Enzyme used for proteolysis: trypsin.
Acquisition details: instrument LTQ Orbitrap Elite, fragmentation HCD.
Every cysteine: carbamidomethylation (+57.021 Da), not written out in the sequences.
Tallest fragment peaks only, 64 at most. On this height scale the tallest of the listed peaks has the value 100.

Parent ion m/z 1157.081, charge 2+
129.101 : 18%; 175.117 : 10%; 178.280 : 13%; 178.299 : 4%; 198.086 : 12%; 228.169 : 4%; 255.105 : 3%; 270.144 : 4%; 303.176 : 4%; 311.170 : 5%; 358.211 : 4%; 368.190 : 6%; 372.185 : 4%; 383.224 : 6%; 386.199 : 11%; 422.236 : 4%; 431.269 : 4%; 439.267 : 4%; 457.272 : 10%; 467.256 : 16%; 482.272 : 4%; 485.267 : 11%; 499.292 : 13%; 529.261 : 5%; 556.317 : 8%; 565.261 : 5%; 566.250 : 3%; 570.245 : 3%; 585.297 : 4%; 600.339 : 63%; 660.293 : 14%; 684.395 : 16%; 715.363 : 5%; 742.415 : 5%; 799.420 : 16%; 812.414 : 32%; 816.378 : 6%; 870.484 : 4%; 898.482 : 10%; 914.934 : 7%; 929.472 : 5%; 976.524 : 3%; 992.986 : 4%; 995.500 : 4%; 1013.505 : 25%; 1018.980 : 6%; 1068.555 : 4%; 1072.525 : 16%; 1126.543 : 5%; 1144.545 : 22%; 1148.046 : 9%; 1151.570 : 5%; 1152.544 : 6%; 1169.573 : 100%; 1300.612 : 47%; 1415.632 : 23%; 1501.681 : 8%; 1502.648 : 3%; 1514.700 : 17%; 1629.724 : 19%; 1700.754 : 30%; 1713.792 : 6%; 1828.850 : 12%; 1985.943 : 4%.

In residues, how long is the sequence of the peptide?
It has 22 residues.

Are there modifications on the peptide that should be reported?
Negative.

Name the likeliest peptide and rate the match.
GSALGVKADVDMPPYPDTPVQR
Chance of being right: 0.99

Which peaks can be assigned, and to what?
1169.573 (y10), 600.339 (y5), 1300.612 (y11), 812.414 (y7), 1700.754 (y15), 1013.505 (b11), 1415.632 (y12), 1144.545 (b12), 1629.724 (y14), 1514.700 (y13), 1072.525 (y9), 799.420 (b9), 684.395 (b8), 467.256 (b6-18), 499.292 (y4), 198.086 (b3-18), 1828.850 (y16), 485.267 (b6), 386.199 (b5), 457.272 (a6), 898.482 (b10), 175.117 (y1), 1148.046 (prec-18^2), 914.934 (y16^2), 1152.544 (y10-17), 1713.792 (b17), 368.190 (b5-18), 1126.543 (b12-18), 1151.570 (y10-18), 311.170 (b4-18), 715.363 (y6), 992.986 (y18^2), 228.169 (internal VK), 995.500 (b11-18), 482.272 (y4-17), 303.176 (y2), 570.245 (internal PPYPD)

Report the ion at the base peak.
The identity of the m/z 1169.573 peak is y10: the last 10 residues (PPYPDTPVQR), charge 1+.

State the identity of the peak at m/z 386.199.
That peak, m/z 386.199, is b5: the first 5 residues (GSALG), charge 1+.

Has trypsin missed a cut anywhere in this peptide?
1 in total, after K7.

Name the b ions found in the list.
b5, b6, b8, b9, b10, b11, b12 and b17.